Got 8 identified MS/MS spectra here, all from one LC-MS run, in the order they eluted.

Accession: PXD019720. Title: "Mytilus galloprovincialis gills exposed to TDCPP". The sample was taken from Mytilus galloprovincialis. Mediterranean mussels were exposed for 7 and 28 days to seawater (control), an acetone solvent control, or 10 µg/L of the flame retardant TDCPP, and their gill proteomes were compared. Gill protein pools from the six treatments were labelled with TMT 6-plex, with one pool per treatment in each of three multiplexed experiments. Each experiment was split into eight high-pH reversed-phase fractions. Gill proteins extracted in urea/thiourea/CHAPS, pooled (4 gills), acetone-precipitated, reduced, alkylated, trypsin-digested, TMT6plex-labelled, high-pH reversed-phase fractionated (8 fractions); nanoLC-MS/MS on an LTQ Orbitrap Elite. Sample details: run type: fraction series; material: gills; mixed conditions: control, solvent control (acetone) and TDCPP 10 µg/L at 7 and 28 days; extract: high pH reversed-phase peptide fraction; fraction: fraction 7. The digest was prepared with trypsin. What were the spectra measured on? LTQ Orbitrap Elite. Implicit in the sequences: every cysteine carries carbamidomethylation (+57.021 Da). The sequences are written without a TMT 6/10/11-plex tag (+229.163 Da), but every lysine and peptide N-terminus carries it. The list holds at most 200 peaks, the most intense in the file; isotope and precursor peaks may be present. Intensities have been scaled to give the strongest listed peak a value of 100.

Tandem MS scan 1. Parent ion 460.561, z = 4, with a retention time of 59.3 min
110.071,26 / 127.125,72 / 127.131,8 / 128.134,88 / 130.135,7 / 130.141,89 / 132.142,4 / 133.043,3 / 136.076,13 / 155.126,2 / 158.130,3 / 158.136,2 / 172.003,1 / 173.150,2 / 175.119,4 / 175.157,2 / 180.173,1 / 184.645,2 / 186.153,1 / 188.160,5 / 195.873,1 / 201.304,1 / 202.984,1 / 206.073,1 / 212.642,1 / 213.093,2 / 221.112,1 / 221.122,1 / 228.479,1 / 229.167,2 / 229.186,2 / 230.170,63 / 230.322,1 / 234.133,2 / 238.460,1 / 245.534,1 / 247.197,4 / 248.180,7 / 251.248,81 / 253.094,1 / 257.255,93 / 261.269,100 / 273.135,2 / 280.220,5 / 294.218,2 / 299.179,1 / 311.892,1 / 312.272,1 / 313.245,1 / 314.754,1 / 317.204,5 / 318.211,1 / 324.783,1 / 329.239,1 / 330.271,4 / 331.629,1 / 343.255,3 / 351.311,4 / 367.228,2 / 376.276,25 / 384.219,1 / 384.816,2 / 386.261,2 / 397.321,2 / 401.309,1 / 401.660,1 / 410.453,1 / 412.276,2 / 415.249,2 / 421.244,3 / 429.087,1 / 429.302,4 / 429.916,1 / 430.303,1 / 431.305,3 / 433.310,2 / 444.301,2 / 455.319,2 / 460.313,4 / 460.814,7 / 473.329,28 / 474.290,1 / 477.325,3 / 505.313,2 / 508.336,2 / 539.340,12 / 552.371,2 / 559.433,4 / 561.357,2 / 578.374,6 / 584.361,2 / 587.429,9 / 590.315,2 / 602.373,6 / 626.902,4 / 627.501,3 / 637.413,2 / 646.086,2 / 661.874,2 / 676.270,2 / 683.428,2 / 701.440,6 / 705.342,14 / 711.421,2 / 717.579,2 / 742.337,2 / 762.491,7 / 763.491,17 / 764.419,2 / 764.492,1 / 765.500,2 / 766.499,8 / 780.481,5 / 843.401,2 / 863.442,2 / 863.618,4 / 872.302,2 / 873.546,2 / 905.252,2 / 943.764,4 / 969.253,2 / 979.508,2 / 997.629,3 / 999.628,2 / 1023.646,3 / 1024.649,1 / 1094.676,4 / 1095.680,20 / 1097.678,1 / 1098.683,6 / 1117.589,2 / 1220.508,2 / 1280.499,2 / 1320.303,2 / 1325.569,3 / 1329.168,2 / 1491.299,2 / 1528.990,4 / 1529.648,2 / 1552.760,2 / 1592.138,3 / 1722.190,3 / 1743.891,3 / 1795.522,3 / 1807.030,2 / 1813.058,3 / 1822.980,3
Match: KPPKVEPK
Chance of being right: 90%
Calculated mass: 1838.2165 Da
Backbone bonds with an ion: 6 of 7
Neutral mass: 1838.215 Da
Order not fixed by the main ion series: P3-K4
Ion assignments: y1 at 376.28, y2 at 473.33, y3 at 602.37, y4 at 701.44, y6 2+ at 578.37, y7 2+ at 626.90, b1 at 587.43, b1 2+ at 294.22, y2-H2O at 455.32, y3-H2O at 584.36, y4-H2O at 683.43, a1 at 559.43, intact tag at 230.17, tag reporter at 127.13, tag reporter at 127.13, tag reporter at 128.13, tag reporter at 130.14, tag reporter at 130.14

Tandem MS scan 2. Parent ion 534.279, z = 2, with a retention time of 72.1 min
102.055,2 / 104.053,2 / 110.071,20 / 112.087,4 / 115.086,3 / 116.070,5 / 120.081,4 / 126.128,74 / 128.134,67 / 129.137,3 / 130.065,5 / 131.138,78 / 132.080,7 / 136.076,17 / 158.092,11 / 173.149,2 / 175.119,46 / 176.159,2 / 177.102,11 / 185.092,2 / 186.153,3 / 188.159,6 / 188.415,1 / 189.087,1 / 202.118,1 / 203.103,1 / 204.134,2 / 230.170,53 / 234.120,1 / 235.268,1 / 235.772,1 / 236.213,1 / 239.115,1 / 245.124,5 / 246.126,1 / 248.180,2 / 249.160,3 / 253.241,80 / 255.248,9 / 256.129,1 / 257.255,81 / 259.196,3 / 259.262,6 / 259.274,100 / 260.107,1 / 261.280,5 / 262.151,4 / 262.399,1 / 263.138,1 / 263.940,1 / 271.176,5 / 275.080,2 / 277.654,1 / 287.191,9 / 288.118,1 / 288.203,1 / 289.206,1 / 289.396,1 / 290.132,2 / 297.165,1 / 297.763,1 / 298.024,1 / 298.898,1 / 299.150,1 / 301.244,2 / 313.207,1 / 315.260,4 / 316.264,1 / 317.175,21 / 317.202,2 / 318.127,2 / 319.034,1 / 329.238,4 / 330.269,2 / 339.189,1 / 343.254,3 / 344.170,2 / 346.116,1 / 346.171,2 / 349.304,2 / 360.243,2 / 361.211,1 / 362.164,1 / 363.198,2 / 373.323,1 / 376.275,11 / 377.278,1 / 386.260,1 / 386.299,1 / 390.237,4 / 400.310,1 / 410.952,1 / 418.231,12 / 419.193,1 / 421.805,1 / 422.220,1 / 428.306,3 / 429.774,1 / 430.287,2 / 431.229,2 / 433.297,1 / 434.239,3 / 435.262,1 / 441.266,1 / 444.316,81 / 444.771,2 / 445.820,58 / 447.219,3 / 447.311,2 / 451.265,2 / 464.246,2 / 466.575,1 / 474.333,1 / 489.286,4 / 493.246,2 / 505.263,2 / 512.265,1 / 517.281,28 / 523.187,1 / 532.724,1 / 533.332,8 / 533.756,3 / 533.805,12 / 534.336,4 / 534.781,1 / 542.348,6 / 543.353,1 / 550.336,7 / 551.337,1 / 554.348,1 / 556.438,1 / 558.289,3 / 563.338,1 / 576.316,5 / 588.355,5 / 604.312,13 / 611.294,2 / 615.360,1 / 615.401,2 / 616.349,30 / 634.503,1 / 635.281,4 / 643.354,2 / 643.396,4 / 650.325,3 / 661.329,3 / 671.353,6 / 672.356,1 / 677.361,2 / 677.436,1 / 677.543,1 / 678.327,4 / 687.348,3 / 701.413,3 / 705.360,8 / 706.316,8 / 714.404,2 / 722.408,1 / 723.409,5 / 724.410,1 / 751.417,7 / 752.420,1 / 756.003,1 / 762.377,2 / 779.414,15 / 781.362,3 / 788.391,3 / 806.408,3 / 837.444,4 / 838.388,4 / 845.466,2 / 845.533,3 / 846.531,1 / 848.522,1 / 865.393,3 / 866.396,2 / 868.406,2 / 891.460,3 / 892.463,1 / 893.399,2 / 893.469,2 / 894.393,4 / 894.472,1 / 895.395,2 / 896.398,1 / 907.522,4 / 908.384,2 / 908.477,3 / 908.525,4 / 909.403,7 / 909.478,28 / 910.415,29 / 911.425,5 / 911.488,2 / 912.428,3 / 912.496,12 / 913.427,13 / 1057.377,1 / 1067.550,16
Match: GMWTTSR
Chance of being right: 90%
Calculated mass: 1066.5433 Da
Backbone bonds with an ion: 6 of 6
Neutral mass: 1066.543 Da
Order not fixed by the main ion series: none
Ion assignments: y1 at 175.12, y2 at 262.15, y3 at 363.20, y4 at 464.25, y5 at 650.33, y6 at 781.36, b1 at 287.19, b2 at 418.23, b3 at 604.31, b4 at 705.36, b5 at 806.41, y1-NH3 at 158.09, y2-NH3 at 245.12, y3-NH3 at 346.17, y4-NH3 at 447.22, b4-H2O at 687.35, b5-H2O at 788.39, a1 at 259.20, a2 at 390.24, a3 at 576.32, a4 at 677.36, precursor at 1067.55, imm. M at 104.05, imm. R-NH3 at 112.09, intact tag at 230.17, tag reporter at 126.13, tag reporter at 128.13, tag reporter at 129.14, tag reporter at 131.14, y2-NH3 iso1 at 246.13

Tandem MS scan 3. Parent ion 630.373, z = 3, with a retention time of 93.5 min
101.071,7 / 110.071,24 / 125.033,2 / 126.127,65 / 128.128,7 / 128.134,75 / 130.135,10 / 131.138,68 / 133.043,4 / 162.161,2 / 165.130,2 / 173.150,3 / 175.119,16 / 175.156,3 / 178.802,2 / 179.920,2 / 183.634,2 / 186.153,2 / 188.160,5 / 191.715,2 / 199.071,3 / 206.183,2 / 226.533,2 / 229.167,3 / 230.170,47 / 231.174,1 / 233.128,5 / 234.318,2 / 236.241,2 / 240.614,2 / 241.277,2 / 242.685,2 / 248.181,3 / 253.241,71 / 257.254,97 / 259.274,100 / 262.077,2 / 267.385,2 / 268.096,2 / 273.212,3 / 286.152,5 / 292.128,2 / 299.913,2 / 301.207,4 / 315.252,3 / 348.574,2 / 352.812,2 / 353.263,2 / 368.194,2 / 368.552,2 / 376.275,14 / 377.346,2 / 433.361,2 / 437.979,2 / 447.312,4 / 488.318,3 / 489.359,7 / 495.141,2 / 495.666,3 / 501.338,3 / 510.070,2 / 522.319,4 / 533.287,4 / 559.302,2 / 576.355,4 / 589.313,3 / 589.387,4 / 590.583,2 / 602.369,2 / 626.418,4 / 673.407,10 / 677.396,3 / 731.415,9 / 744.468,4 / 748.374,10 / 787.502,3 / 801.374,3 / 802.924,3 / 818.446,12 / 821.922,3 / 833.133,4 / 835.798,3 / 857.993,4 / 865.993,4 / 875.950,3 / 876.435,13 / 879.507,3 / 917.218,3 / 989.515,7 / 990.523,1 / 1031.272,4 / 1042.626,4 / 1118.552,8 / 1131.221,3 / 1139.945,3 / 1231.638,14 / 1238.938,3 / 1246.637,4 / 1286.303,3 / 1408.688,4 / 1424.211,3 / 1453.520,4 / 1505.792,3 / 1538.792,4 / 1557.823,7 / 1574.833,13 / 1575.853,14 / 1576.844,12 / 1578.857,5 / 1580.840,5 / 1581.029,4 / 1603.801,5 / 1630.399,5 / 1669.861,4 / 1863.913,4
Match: AKLEIQSQMVQR
Chance of being right: 90%
Calculated mass: 1888.0970 Da
Backbone bonds with an ion: 8 of 11
Neutral mass: 1888.097 Da
Order not fixed by the main ion series: S7-Q8, M9-Q11
Ion assignments: y1 at 175.12, y4 at 533.29, y6 at 748.37, y7 at 876.44, y8 at 989.52, y9 at 1118.55, y10 at 1231.64, b1 at 301.21, b11 2+ at 857.99, y2-NH3 at 286.15, a1 at 273.21, imm. Q at 101.07, intact tag at 230.17, tag reporter at 126.13, tag reporter at 128.13, tag reporter at 128.13, tag reporter at 130.14, tag reporter at 131.14, intact tag iso1 at 231.17, y8 iso1 at 990.52

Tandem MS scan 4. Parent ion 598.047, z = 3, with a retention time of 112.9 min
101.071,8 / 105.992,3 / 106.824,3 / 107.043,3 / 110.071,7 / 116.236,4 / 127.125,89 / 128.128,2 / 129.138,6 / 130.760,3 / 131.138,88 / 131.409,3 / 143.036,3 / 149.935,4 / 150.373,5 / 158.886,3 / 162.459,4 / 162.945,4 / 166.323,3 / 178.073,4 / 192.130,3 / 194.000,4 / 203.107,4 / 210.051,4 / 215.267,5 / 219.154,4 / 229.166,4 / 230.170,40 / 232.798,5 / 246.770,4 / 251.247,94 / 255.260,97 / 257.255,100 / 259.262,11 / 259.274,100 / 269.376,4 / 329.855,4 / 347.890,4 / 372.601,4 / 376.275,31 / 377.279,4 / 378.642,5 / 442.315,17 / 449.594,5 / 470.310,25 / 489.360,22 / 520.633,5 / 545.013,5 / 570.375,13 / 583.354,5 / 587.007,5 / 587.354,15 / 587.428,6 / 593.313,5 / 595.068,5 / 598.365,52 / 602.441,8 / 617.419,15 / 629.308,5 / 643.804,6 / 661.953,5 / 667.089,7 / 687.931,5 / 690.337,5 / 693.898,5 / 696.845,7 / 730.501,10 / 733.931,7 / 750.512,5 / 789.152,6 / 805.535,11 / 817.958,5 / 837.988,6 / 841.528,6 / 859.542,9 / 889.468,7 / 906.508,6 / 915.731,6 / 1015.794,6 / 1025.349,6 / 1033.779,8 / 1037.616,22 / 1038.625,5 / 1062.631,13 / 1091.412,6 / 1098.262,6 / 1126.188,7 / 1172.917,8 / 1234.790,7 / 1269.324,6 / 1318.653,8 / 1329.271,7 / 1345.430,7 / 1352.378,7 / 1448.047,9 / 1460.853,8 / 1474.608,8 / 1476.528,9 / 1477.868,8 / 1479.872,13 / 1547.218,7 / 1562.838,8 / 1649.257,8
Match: KAFQELQIK
Chance of being right: 90%
Calculated mass: 1791.1227 Da
Backbone bonds with an ion: 7 of 8
Neutral mass: 1791.119 Da
Order not fixed by the main ion series: A2-F3
Ion assignments: y1 at 376.28, y2 at 489.36, y3 at 617.42, y4 at 730.50, y5 at 859.54, b1 at 587.43, b3 at 805.54, b5 at 1062.63, y5-H2O at 841.53, imm. Q at 101.07, intact tag at 230.17, tag reporter at 127.13, tag reporter at 128.13, tag reporter at 129.14, tag reporter at 131.14, y1 iso1 at 377.28

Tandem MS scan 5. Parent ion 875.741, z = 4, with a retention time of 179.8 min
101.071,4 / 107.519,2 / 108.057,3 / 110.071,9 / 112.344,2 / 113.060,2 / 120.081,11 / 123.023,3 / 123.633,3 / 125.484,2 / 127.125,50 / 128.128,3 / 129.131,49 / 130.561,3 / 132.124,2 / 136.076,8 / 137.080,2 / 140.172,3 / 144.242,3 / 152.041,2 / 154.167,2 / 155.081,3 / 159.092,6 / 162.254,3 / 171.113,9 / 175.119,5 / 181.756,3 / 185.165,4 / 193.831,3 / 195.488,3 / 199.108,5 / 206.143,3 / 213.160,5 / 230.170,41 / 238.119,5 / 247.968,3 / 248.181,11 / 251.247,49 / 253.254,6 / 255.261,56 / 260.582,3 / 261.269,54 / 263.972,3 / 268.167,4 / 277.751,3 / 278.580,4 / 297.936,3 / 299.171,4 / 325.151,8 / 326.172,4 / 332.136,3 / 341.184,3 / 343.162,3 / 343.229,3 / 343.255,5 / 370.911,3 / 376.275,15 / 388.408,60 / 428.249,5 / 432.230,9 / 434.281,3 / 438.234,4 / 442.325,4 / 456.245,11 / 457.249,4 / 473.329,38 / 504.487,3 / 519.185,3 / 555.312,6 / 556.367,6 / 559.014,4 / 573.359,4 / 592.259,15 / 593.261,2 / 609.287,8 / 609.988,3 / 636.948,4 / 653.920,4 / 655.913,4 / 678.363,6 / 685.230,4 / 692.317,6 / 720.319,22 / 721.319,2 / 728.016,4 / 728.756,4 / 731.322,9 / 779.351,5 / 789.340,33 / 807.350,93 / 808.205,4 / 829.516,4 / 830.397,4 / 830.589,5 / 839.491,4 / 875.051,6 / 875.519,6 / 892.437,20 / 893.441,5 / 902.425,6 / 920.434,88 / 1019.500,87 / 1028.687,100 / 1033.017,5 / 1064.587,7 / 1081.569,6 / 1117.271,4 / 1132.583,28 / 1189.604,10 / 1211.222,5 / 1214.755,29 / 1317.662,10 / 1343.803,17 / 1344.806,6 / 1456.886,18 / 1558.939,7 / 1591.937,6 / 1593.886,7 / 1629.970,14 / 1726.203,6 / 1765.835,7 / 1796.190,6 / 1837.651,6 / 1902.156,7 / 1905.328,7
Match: SDCQSIVIGQPTGSLVATLEWPTKPK
Chance of being right: 99%
Calculated mass: 3498.9365 Da
Backbone bonds with an ion: 16 of 25
Neutral mass: 3498.935 Da
Order not fixed by the main ion series: S1-D2, P11-T18, P22-T23
Ion assignments: y1 at 376.28, y2 at 473.33, y3 at 830.59, y5 at 1028.69, y6 at 1214.76, y7 at 1343.80, y8 at 1456.89, b2 at 432.23, b3 at 592.26, b4 at 720.32, b5 at 807.35, b6 at 920.43, b7 at 1019.50, b8 at 1132.58, b9 at 1189.60, b10 at 1317.66, b5-H2O at 789.34, b6-H2O at 902.43, a5 at 779.35, a6 at 892.44, IG internal at 171.11, IV-CO internal at 185.17, PT internal at 199.11, IV internal at 213.16, IGQ internal at 299.17, PTGS internal at 343.16, QSIV internal at 428.25, PTGSL internal at 456.25, PTGSLV internal at 555.31, PTK internal at 556.37, imm. Q at 101.07, imm. W at 159.09, intact tag at 230.17, tag reporter at 127.13, tag reporter at 128.13, tag reporter at 129.13, PTGSL internal iso1 at 457.25, b3 iso1 at 593.26, b4 iso1 at 721.32, a6 iso1 at 893.44, y7 iso1 at 1344.81

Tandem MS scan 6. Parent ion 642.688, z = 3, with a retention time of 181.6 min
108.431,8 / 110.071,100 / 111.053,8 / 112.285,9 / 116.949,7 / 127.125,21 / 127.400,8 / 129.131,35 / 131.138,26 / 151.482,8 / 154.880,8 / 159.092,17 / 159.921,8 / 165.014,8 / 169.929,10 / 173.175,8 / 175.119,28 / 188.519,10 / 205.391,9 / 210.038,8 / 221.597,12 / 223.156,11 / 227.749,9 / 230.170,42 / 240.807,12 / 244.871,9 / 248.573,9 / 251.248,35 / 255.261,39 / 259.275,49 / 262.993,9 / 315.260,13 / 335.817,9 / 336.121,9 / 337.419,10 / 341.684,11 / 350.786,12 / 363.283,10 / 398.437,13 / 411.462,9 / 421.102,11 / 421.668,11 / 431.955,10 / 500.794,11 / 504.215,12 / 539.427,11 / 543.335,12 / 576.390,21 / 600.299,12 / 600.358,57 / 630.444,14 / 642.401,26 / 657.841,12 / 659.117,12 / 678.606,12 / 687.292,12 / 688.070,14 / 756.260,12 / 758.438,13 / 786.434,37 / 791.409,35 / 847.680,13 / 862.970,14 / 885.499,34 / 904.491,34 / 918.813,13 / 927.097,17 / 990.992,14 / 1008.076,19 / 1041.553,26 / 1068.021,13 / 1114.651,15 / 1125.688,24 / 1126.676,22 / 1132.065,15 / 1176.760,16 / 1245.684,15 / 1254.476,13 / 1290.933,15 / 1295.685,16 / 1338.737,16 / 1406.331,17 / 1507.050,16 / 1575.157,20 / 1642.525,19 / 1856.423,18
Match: LAEGWVHLSMGDILR
Chance of being right: 99%
Calculated mass: 1925.0396 Da
Backbone bonds with an ion: 7 of 14
Neutral mass: 1925.042 Da
Order not fixed by the main ion series: L1-E3, S9-L14
Ion assignments: y1 at 175.12, y7 at 791.41, y8 at 904.49, y9 at 1041.55, b3 at 543.34, b4 at 600.36, b5 at 786.43, b6 at 885.50, a1 at 315.26, a5 at 758.44, imm. H at 110.07, imm. W at 159.09, intact tag at 230.17, tag reporter at 127.13, tag reporter at 129.13, tag reporter at 131.14

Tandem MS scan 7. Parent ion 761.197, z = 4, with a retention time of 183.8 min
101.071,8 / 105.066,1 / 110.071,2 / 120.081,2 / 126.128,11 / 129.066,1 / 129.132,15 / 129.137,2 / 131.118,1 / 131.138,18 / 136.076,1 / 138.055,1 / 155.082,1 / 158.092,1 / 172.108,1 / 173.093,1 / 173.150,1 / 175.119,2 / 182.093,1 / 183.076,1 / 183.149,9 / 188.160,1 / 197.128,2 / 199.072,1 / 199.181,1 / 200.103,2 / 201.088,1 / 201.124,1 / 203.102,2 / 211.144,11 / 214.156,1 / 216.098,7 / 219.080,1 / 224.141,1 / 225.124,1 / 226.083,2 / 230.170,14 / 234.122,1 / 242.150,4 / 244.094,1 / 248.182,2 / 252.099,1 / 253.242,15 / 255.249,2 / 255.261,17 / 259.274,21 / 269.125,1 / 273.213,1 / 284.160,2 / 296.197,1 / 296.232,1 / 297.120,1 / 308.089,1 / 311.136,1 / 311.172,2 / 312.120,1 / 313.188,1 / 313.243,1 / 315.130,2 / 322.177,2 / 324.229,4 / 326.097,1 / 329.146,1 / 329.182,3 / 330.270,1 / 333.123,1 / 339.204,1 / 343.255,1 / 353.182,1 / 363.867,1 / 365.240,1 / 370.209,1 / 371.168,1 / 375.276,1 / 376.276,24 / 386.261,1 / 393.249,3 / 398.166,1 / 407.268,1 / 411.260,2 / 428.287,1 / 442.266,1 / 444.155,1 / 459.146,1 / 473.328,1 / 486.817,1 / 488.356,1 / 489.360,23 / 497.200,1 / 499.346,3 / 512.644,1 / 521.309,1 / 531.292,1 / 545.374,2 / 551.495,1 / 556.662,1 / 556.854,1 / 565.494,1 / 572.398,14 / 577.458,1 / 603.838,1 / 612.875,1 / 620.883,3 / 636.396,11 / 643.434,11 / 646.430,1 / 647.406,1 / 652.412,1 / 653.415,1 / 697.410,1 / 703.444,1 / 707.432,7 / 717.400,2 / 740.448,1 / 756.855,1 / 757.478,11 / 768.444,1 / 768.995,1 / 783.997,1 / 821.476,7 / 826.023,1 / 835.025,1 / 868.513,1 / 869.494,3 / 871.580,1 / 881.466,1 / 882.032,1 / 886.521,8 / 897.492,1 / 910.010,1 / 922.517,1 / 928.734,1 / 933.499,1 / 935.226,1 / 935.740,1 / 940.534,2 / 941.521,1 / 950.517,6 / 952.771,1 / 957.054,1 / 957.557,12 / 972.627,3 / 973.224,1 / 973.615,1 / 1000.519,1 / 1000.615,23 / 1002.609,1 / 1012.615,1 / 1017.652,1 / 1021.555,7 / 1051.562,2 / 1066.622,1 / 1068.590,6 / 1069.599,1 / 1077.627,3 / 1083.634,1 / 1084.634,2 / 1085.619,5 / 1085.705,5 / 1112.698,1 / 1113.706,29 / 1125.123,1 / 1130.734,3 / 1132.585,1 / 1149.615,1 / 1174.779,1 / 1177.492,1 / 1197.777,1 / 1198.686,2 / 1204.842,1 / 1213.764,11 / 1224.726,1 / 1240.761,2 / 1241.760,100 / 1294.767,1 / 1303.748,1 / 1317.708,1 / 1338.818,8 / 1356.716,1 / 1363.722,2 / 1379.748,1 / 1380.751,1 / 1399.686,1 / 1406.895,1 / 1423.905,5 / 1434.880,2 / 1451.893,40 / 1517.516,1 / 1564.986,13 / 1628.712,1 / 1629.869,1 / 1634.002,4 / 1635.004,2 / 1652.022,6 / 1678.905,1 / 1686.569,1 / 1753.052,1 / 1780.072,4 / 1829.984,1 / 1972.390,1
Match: GKLNELQPLISQLQAENAM[+15.9949]LK
Chance of being right: 99%
Calculated mass: 3040.7563 Da
Backbone bonds with an ion: 17 of 20
Neutral mass: 3040.759 Da
Order not fixed by the main ion series: G1-N4
Ion assignments: y1 at 376.28, y2 at 489.36, y3 at 636.40, y4 at 707.43, y5 at 821.48, y6 at 950.52, y7 at 1021.56, y8 at 1149.62, b4 at 871.58, b5 at 1000.62, b6 at 1113.71, b7 at 1241.76, b8 at 1338.82, b9 at 1451.89, b10 at 1564.99, b11 at 1652.02, b12 at 1780.07, y3-CH4SO at 572.40, y4-CH4SO at 643.43, y5-CH4SO at 757.48, y6-CH4SO at 886.52, y6-NH3 at 933.50, y7-CH4SO at 957.56, y8-CH4SO at 1085.62, y8-NH3 at 1132.59, b7-NH3 at 1224.73, b7-NH3 2+ at 612.88, b9-NH3 at 1434.88, b11-H2O at 1634.00, b12-NH3 2+ at 882.03, a5 at 972.63, a6 at 1085.71, a7 at 1213.76, a9 at 1423.91, QA-CO internal at 172.11, AE-CO internal at 173.09, AE-H2O internal at 183.08, PL-CO internal at 183.15, QA internal at 200.10, AE internal at 201.09, IS internal at 201.12, PL internal at 211.14, LQ-CO internal at 214.16, SQ internal at 216.10, AM[+15.9949] internal at 219.08, NE-H2O internal at 226.08, LQ internal at 242.15, NE internal at 244.09, AEN-H2O internal at 297.12, QAE-H2O internal at 311.14, ISQ-H2O internal at 311.17, LQA internal at 313.19, AEN internal at 315.13, PLI internal at 324.23, QAE internal at 329.15, ISQ internal at 329.18, NAM[+15.9949] internal at 333.12, LQP internal at 339.20, QLQ internal at 370.21, PLIS internal at 411.26, LISQ internal at 442.27, imm. Q at 101.07, intact tag at 230.17, tag reporter at 126.13, tag reporter at 129.13, tag reporter at 129.14, tag reporter at 131.14, b11-H2O iso1 at 1635.00

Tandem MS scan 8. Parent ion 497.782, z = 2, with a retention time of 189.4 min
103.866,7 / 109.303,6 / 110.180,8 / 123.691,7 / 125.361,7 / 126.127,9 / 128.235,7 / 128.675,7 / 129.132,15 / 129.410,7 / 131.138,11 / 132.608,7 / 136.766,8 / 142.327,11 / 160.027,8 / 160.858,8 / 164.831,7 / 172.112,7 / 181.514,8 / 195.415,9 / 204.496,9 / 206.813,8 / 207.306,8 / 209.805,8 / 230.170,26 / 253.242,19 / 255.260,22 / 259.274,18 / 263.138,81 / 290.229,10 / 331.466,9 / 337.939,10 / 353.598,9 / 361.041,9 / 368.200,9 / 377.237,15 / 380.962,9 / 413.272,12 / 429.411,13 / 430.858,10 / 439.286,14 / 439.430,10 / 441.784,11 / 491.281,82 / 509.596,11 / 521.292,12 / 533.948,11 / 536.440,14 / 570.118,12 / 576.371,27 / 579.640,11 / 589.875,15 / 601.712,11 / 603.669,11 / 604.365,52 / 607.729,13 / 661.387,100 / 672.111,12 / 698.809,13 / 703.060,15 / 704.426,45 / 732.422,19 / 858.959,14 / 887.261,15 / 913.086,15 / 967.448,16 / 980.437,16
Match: FNIGAPF
Chance of being right: 95%
Calculated mass: 993.5487 Da
Backbone bonds with an ion: 5 of 6
Neutral mass: 993.549 Da
Order not fixed by the main ion series: P6-F7
Ion assignments: y2 at 263.14, b1 at 377.24, b2 at 491.28, b3 at 604.37, b4 at 661.39, b5 at 732.42, a3 at 576.37, a5 at 704.43, intact tag at 230.17, tag reporter at 126.13, tag reporter at 129.13, tag reporter at 131.14